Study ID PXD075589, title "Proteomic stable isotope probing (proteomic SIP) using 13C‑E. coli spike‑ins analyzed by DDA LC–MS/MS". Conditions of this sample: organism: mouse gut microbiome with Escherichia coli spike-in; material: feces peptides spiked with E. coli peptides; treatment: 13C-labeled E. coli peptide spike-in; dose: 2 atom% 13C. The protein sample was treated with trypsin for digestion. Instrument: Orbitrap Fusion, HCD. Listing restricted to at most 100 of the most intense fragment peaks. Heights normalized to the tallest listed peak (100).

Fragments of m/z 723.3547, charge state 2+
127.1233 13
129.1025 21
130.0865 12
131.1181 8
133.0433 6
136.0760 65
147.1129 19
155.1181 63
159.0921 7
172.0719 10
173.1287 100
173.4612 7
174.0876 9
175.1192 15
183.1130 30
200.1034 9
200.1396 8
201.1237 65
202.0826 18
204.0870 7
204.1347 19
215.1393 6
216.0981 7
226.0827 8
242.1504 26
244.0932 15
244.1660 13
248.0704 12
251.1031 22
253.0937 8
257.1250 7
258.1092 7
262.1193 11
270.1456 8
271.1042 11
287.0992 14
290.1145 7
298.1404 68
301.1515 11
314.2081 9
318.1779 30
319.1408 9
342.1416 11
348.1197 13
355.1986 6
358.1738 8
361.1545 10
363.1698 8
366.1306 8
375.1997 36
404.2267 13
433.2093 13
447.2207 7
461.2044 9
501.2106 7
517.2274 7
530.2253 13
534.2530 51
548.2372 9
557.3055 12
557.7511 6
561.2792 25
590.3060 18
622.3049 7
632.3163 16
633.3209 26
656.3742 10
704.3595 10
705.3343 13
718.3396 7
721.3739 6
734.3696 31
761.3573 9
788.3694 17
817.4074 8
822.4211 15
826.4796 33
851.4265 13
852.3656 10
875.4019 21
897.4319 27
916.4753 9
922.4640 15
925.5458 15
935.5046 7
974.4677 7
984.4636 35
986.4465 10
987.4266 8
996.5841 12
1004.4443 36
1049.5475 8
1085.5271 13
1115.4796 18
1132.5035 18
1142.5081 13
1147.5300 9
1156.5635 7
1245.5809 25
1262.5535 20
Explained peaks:
y1+: 147.1129
y2+: 204.1347
y3+: 318.1779
y4+: 375.1997
y5+: 561.2792
y6+: 632.3163
y7+: 761.3573
y8+: 875.4019
y9+: 1004.4443
y10+: 1132.5035
y11+: 1245.5809
b2+: 201.1237
b3+: 314.2081
y1-H2O+: 129.1025
y1-NH3+: 130.0865
y3-NH3+: 301.1515
y4-NH3+: 358.1738
y9-NH3+: 987.4266
y10-NH3+: 1115.4796
y10-H2O++: 557.7511
b2-H2O+: 183.1130
a2+: 173.1287
internal NEAW: 501.2106
W immonium: 159.0921
Best candidate: TVLQENEAWGNGK
Probability correct: 99%
Precursor mass error: +0.1 ppm | Intensity explained: 33% | Neutral mass: 1444.695 Da | Termini: one end was not made by the enzyme | Residues whose order the peaks leave open: T1-V2